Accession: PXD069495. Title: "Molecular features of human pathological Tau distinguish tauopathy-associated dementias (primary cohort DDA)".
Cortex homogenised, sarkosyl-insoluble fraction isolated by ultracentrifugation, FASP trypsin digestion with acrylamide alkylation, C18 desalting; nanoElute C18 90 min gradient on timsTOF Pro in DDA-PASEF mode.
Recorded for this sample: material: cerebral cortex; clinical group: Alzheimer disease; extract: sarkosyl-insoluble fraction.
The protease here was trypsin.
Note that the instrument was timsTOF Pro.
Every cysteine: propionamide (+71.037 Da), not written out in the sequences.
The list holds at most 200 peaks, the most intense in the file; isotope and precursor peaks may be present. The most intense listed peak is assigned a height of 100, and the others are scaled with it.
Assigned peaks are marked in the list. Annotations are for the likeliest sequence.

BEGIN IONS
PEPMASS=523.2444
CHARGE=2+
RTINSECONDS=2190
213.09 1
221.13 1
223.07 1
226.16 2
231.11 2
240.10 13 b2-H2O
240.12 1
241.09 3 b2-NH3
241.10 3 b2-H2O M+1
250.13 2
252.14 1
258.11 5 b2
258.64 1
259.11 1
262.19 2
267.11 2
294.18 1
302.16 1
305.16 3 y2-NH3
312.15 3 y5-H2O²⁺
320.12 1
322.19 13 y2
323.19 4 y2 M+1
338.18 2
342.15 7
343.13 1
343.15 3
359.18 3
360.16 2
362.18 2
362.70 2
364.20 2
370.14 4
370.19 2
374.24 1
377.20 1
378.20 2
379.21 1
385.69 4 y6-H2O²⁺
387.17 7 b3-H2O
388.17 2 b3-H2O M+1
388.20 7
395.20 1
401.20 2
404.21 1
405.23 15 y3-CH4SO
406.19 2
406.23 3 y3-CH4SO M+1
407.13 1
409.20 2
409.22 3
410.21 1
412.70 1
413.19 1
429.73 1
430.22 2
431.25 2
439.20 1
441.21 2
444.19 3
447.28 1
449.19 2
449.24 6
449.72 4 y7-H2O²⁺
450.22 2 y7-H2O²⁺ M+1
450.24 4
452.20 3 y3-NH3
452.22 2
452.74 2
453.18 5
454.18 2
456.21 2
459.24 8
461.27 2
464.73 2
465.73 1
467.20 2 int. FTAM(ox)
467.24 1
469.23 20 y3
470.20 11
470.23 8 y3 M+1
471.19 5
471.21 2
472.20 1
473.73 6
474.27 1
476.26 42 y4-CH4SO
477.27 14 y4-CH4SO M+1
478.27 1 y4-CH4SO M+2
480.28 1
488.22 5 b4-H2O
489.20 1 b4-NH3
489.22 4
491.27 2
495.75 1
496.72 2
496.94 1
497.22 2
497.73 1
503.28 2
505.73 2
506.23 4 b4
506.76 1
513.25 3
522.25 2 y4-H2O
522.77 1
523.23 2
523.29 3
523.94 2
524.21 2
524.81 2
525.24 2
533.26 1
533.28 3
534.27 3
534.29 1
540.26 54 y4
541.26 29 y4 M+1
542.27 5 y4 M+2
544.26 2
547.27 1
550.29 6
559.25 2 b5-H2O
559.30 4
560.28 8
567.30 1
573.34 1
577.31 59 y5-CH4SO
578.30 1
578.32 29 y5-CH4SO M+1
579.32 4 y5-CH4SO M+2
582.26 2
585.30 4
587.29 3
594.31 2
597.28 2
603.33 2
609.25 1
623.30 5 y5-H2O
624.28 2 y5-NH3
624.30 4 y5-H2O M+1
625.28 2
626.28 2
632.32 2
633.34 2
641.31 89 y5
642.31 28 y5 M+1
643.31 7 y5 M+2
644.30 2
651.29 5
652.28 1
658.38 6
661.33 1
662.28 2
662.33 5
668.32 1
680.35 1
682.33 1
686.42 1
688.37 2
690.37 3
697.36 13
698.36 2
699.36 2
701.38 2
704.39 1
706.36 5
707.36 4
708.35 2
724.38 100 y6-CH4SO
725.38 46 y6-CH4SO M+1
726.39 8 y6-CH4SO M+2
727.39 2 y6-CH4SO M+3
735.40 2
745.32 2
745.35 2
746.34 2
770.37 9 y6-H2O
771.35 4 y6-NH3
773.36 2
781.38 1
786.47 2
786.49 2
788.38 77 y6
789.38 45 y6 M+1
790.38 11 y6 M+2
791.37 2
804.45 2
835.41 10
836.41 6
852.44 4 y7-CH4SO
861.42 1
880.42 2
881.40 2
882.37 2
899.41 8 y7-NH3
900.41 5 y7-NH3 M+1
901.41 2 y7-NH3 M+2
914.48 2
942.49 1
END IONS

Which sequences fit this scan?
EQFTAM(ox)FR [very strong]

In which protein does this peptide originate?
Tubulin beta-3 chain (TUBB3, Q13509), residues 383 to 390; number of other genes with the same peptide: 7.

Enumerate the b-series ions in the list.
b2 and b4.

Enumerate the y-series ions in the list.
y2, y3, y4, y5 and y6.

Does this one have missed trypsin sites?
The peptide contains none.